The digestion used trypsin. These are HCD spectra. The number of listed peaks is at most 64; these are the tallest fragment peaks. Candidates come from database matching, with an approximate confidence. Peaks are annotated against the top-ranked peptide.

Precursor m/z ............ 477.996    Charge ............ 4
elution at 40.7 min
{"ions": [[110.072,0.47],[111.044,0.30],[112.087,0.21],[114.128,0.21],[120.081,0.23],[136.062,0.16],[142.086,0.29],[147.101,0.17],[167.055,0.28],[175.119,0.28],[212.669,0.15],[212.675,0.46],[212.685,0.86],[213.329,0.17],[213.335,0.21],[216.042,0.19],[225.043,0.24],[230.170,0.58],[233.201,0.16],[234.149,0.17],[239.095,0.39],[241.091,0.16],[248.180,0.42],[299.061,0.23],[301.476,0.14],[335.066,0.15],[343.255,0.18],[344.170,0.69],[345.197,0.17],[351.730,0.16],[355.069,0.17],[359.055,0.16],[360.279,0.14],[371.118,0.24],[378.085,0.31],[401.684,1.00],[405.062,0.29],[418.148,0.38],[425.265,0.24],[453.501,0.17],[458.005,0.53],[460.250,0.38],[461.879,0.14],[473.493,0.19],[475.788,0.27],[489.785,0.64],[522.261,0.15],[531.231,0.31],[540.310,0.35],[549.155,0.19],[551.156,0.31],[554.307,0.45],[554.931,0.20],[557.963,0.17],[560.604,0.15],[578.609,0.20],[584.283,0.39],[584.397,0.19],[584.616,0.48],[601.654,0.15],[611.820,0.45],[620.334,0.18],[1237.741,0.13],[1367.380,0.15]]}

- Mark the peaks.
  y1 = 175.119 | y2 = 418.148 | y3 = 531.231 | y4^2 = 344.170 | y5^2 = 401.684 | y9^3 = 522.261 | b1 = 345.197 | b2^2 = 351.730 | b3^2 = 425.265 | b4^2 = 489.785 | b5^2 = 554.307 | b6^2 = 611.820 | b7^3 = 460.250 | precursor-98^4 = 453.501 | precursor-18^4 = 473.493 | Imm-R-17 = 112.087 | Imm-F = 120.081 | Imm-Y(ph) = 216.042 | tag ion = 230.170

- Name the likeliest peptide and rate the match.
  (+229.16)-DK(+229.16)FEEDRIY(+79.97)R - secure, 99%

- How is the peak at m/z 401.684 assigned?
  What appears at m/z 401.684 is y5^2, namely the last 5 residues (DRIYR), charge 2+.

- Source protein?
  Acetyl-CoA carboxylase 1 (ACACA, Q13085), residues 1362 to 1371.

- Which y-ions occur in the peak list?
  y1, y2, y3, y4, y5 and y9.